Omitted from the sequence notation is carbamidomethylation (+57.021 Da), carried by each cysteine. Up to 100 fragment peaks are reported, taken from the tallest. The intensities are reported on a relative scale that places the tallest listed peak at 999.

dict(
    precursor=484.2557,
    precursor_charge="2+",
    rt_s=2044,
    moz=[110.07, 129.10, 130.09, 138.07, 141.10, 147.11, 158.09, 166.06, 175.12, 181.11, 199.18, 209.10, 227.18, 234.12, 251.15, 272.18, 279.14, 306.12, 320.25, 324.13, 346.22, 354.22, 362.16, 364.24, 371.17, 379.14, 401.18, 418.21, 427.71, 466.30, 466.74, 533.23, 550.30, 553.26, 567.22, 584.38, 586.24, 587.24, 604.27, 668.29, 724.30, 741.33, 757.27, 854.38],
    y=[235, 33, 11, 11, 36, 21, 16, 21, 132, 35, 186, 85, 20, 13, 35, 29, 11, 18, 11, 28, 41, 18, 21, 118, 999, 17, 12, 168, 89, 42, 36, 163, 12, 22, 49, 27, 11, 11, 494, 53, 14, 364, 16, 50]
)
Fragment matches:
immonium H 110.07
y1-NH3 158.09
y1 175.12
internal HA-CO 181.11
a2 199.18
internal HA 209.10
b2 227.18
internal IH 251.15
internal HAD 324.13
b3-H2O 346.22
y6-H2O++ 362.16
b3 364.24
y6++ 371.17
y3-NH3 401.18
y3 418.21
y7++ 427.71
y4 533.23
b5 550.30
y5-NH3 587.24
y5 604.27
y6 741.33
Candidate peptides:
* LIHADQDR, probability 99%
Modified residues: none
Chemical formula: C40H66N14O14
Monoisotopic mass: 966.4883 Da
Precursor error: +8.8 ppm
Intensity explained: 85%
Measured neutral mass: 966.497 Da

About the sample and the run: The biological material was derived from Homo sapiens. Frag. method: HCD.